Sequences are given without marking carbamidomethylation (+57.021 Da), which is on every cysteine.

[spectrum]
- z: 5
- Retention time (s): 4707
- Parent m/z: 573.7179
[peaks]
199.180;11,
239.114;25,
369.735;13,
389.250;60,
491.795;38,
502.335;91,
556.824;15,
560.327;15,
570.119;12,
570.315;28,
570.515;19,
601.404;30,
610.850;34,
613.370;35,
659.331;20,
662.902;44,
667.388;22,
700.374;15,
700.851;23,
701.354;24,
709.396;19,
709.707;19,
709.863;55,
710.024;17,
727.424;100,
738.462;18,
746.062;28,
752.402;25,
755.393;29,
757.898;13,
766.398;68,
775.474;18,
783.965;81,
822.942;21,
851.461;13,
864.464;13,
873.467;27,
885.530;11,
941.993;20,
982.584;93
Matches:
* ETTREMIARSAATLITHPFHVITLR: fairly confident
Theoretical neutral mass: 2863.5491 Da; Share of listed intensity explained: 66%; Backbone bonds with an ion: 11 of 24; Protein match: Mitochondrial carrier homolog 2 (MTCH2, Q9Y6C9); Position in protein: 123-147; Protein's organism: Homo sapiens; Measured neutral mass: 2863.553 Da
Fragment assignments: 239.11: internal TH; 369.74: y6++; 389.25: y3; 491.80: y8++; 502.34: y4; 560.33: y9++; 570.12: prec-H2O^5; 570.32: prec-NH3^5; 570.52: prec-NH3^5 isotope; 601.40: y5; 610.85: y10++; 659.33: b12++; 667.39: y11++; 700.85: b13-H2O++; 701.35: b13-H2O++ isotope; 709.71: b19+++; 709.86: b13++; 738.46: y6; 755.39: b20+++; 766.40: b14++; 822.94: b15++; 864.46: b16-H2O++; 873.47: b16++; 885.53: y7; 941.99: b17++; 982.58: y8

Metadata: Material from Homo sapiens was analysed. The sample: strain: U2OS; treatment: hydroxyurea; time: 24 h; extract: His10-SUMO-2 conjugate purification (denaturing). Protease used: trypsin. Acquired with HCD fragmentation.